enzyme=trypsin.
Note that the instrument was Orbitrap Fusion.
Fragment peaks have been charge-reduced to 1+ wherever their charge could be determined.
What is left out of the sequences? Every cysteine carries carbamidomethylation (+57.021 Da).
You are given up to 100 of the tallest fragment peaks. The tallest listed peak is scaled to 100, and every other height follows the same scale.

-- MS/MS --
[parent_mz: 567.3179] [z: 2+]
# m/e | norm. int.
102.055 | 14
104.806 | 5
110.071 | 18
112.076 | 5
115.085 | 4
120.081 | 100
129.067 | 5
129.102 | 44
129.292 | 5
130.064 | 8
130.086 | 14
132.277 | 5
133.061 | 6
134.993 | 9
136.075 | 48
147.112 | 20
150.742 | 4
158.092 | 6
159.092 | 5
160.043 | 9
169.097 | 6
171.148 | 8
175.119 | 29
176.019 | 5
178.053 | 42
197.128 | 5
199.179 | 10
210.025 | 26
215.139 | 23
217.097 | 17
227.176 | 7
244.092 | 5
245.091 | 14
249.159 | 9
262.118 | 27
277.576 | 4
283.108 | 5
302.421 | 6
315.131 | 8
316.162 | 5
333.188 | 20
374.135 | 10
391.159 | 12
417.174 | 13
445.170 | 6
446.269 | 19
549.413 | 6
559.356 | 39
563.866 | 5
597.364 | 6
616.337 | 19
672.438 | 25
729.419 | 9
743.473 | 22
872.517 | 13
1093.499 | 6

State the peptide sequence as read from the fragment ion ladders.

Charge 2+ and m/z 567.3179 put the neutral mass of the precursor at 1132.621 Da.

y fragments, read from the C-terminus, starting with one water and one proton (19.018):
y1 175.119: +156.101 = R
y3 333.188: +158.069 = a gap that may be A + S, or G + T (this step gives no order)
y4 446.269: +113.081 = L/I
y5 559.356: +113.087 = L/I
y6 672.438: +113.082 = L/I
y7 743.473: +71.035 = A
y8 872.517: +129.044 = E
How far from the last y ion to MH+? 261.11 = a gap that may be F + N (this step gives no order)

b ions, from the N-terminus, starting at a proton (1.007):
b2 262.118: +261.111 = a gap that may be F + N (this step gives no order)
b3 391.159: +129.041 = E

The steps fix {261.111}EALLL{158.069}R, where a mass stands for residues that they leave open. Any L could be I.

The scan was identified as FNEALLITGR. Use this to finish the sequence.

Gap 261.111 -> FN (261.111)
Gap 158.069 -> TG (158.069)
Total: 1132.624 Da calculated, 1132.621 Da from the precursor.

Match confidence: confident
Fragment matches: 102.055 [imm(E)], 120.081 [imm(F)], 158.092 [y1-NH3], 175.119 [y1], 197.128 [IT-H2O internal], 199.179 [LL-CO internal], 215.139 [IT internal], 227.176 [LL internal], 244.092 [NE internal], 245.091 [b2-NH3], 262.118 [b2], 315.131 [NEA internal], 316.162 [y3-NH3], 333.188 [y3], 374.135 [b3-NH3], 391.159 [b3], 445.170 [b4-NH3], 446.269 [y4], 559.356 [y5], 672.438 [y6], 743.473 [y7], 872.517 [y8]